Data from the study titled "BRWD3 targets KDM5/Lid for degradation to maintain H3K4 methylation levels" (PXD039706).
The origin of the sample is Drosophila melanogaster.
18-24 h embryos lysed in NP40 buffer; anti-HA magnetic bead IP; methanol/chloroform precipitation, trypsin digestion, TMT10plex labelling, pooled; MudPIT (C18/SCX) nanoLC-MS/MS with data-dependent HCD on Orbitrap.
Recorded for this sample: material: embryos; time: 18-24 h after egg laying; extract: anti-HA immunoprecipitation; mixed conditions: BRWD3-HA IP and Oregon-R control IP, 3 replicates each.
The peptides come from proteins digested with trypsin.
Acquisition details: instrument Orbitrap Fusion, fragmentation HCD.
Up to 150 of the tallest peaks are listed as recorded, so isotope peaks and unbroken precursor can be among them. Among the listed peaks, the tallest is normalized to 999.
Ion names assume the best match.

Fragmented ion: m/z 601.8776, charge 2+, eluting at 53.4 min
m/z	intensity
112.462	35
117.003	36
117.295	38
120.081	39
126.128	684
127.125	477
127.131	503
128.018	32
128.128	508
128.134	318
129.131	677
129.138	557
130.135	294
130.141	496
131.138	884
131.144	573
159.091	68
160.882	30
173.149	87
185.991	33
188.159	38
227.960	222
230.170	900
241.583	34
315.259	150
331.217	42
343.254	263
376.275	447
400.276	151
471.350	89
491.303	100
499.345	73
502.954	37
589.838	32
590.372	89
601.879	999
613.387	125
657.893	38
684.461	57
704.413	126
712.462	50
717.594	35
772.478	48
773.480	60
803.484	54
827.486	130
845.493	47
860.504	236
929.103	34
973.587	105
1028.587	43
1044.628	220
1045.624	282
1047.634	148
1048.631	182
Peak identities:
| m/z | ion |
|---|---|
| 376.275 | y1+ |
| 491.303 | y2+ |
| 590.372 | y3+ |
| 704.413 | y4+ |
| 803.484 | y5+ |
| 860.504 | y6+ |
| 343.254 | b1+ |
| 400.276 | b2+ |
| 499.345 | b3+ |
| 613.387 | b4+ |
| 712.462 | b5+ |
| 827.486 | b6+ |
| 315.259 | a1+ |
| 471.350 | a3+ |
| 684.461 | a5+ |
| 601.879 | precursor++ |
| 230.170 | cleaved tag |
| 126.128 | reporter ion |
| 127.125 | reporter ion |
| 127.131 | reporter ion |
| 128.128 | reporter ion |
| 128.134 | reporter ion |
| 129.131 | reporter ion |
| 129.138 | reporter ion |
| 130.135 | reporter ion |
| 130.141 | reporter ion |
| 131.138 | reporter ion |
| 131.144 | reporter ion |
First choice: (tmt)-LGVNVDK(tmt)
Chance of being right: 99%
Modified residues: a TMT 6/10/11-plex tag on the N-terminus and a TMT 6/10/11-plex tag on K7
Formula: C48[13C]8H97N11[15N]2O15
Theoretical neutral mass: 1201.7436 Da
Error: -2.5 ppm
Explained intensity: 83%
Cleavages seen: 6 of 6
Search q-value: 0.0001
Protein match: Rho GDP-dissociation inhibitor 3 (RhoGDI, Q9VW59)
Precursor neutral mass: 1201.741 Da
Order not fixed by the main ion series: none